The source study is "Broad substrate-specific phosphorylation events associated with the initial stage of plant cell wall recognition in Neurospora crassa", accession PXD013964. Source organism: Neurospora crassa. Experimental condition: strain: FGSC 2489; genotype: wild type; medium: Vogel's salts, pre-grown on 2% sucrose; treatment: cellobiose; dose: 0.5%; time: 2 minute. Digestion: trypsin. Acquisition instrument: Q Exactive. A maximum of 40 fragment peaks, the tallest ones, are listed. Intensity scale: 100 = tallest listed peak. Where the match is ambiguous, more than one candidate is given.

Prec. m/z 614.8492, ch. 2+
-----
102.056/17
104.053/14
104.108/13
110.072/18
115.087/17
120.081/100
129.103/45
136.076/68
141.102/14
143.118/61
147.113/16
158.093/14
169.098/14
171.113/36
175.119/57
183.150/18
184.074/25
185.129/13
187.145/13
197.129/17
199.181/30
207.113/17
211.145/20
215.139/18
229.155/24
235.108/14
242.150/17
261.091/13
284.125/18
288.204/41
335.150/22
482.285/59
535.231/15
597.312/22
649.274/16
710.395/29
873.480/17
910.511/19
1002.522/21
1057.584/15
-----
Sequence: LLESAQDLLAR, probability 80%; or something unlisted, probability 20%
Marked peaks: immonium E 102.056; y1-NH3+ 158.093; y1+ 175.119; a2+ 199.181; y8+ 873.480; y9+ 1002.522